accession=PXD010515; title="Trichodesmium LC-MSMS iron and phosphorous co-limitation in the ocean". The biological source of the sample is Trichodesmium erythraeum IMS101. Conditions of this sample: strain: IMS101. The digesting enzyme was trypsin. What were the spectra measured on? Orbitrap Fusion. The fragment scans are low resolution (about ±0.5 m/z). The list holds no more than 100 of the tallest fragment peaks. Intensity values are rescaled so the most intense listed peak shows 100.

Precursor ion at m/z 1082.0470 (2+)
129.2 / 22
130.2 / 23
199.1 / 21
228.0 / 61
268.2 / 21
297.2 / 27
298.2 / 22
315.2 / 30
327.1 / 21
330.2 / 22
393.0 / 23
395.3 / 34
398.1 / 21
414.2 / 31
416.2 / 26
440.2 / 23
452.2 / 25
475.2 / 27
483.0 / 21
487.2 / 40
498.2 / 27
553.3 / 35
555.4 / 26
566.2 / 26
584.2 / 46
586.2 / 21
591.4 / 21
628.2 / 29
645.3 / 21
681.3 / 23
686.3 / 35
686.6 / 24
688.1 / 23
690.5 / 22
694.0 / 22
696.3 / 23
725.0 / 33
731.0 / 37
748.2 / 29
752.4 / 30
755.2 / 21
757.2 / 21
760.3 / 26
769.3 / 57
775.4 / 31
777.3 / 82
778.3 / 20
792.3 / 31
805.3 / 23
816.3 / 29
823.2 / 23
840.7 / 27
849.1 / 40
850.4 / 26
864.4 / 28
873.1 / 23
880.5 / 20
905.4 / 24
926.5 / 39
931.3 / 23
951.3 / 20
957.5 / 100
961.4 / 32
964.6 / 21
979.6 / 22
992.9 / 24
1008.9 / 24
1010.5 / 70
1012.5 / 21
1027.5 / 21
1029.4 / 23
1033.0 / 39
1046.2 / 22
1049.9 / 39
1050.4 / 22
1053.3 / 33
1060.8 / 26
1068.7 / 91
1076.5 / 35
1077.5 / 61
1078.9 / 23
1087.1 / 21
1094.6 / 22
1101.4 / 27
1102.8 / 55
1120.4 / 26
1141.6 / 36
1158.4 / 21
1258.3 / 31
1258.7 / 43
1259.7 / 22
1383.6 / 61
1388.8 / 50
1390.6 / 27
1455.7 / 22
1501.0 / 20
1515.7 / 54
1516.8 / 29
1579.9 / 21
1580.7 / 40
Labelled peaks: y4 = 416.2, y5 = 487.2, y7 = 686.3, y9 = 961.4, y14 = 1579.9, b3 = 315.2, b6 = 584.2, y3-H2O = 327.1, y4-H2O = 398.1, y8-NH3 = 816.3, b3-H2O = 297.2, b6-H2O = 566.2, b8-H2O = 823.2
Call: DKAPTAQETFLQM(ox)AQAAGLR - strong, 90%
Chemical formula: C92H151N27O31S
Cleavages seen: 6 of 19
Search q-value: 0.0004
Organism: Trichodesmium erythraeum
Neutral mass: 2162.079 Da